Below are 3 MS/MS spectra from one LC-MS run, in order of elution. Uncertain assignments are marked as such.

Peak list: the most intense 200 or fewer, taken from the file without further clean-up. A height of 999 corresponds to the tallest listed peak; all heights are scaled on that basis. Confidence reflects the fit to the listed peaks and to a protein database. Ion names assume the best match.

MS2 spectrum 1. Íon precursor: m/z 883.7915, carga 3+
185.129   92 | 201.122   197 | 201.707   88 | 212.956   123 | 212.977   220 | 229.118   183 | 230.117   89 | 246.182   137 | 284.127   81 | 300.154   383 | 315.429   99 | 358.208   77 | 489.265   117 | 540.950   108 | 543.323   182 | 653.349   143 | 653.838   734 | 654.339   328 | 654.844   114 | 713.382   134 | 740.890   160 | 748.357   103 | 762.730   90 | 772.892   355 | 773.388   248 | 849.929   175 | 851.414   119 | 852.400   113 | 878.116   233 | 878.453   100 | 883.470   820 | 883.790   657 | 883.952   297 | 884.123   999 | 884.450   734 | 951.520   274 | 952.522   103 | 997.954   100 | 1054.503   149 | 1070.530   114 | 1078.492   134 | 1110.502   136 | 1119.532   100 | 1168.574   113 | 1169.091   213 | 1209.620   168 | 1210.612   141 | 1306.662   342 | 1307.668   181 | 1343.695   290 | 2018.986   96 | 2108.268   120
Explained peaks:
246.182 → y2
489.265 → y4
852.400 → y7
1209.620 → y10
1306.662 → y11
653.838 → y11 2+
772.892 → y13 2+
849.929 → y15 2+
653.349 → b6
951.520 → b9
1343.695 → b13
1168.574 → y21-NH3 2+
878.116 → parent-NH3 3+
883.790 → parent 3+
185.129 → internal LA
201.122 → internal DL-CO
229.118 → internal DL
300.154 → internal ADL
654.339 → y11 2+ iso1
654.844 → y11 2+ iso2
773.388 → y13 2+ iso1
878.453 → parent-NH3 3+ iso1
884.123 → parent 3+ iso1
884.450 → parent 3+ iso2
952.522 → b9 iso1
1307.668 → y11 iso1
Match: KPADLQNLAPGTHPPFITFN(+0.98)NEVK [fair]

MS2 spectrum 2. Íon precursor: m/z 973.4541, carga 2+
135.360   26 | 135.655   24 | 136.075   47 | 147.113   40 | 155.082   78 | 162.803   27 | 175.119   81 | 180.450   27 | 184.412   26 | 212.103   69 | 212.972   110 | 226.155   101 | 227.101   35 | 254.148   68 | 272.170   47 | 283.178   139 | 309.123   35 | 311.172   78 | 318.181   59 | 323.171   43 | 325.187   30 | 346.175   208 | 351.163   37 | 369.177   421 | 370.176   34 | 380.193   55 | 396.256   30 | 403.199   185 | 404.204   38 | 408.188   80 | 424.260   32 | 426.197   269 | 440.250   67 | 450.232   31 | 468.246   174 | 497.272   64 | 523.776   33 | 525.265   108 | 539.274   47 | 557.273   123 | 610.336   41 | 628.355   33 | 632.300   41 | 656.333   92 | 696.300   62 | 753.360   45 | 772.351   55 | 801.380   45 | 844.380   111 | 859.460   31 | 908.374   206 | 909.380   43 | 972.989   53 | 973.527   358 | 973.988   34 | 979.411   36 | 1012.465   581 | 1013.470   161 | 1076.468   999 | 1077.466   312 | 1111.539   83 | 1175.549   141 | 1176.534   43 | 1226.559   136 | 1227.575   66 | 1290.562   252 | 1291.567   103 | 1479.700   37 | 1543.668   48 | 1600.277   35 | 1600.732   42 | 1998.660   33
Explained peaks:
175.119 → y1
696.300 → y6
908.374 → y8
979.411 → y9
1076.468 → y10
1175.549 → y11
1290.562 → y12
772.351 → y15 2+
1600.732 → y16
346.175 → b3
403.199 → b4
557.273 → b6
656.333 → b7
632.300 → y6-CH4SO
844.380 → y8-CH4SO
1012.465 → y10-CH4SO
1111.539 → y11-CH4SO
1226.559 → y12-CH4SO
1479.700 → y15-CH4SO
753.360 → b8-H2O
318.181 → a3
155.082 → internal GP
212.103 → internal GPG
254.148 → internal PGV
311.172 → internal GPGV
325.187 → internal IGPG
369.177 → internal PGVD
468.246 → internal PGVDV
370.176 → internal PGVD iso1
404.204 → b4 iso1
909.380 → y8 iso1
1013.470 → y10-CH4SO iso1
1077.466 → y10 iso1
1291.567 → y12 iso1
Match: (+27.99)-GFIGPGVDVPAPDM(+15.99)STGER [good]
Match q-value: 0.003
Residues whose order the peaks leave open: G1-I3, P5-G6, P12-D13, M14-E18

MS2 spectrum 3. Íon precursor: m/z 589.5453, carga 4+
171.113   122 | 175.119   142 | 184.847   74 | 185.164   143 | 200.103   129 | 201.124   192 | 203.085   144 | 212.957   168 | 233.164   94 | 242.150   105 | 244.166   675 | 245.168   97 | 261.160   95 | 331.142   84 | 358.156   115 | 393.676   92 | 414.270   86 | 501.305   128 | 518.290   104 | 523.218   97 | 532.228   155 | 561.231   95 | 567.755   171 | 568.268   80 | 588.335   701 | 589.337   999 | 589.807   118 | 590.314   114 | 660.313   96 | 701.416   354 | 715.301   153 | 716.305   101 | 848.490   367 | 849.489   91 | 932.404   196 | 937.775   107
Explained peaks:
244.166 → y2
414.270 → y4
501.305 → y5
701.416 → y7
848.490 → y8
171.113 → b2
561.231 → b5
932.404 → b9
242.150 → y5-H2O 2+
715.301 → b7-H2O
200.103 → internal AQ
201.124 → internal IS
203.085 → internal MA
233.164 → internal FI-CO
261.160 → internal FI
331.142 → internal AQM
245.168 → y2 iso1
716.305 → b7-H2O iso1
849.489 → y8 iso1
Match: VAM(+15.99)QDATAQMAMLQFISSGLPK via the M+1 peak [fair]; else VAMQDATAQM(+15.99)AMLQFISSGLPK via the M+1 peak [speculative]
The site of the modification is ambiguous.
Protein: Aconitate hydratase, mitochondrial (ACO2, P20004)
Organism: Bos taurus

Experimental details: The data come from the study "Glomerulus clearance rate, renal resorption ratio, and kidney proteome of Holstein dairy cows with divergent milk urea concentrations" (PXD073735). The sample is from Bos taurus. Conditions of this sample: strain: German Holstein; material: kidney cortex and medulla; medium: total mixed ration, 15% crude protein. Digestion was done with trypsin. The instrument in this experiment was Q Exactive HF.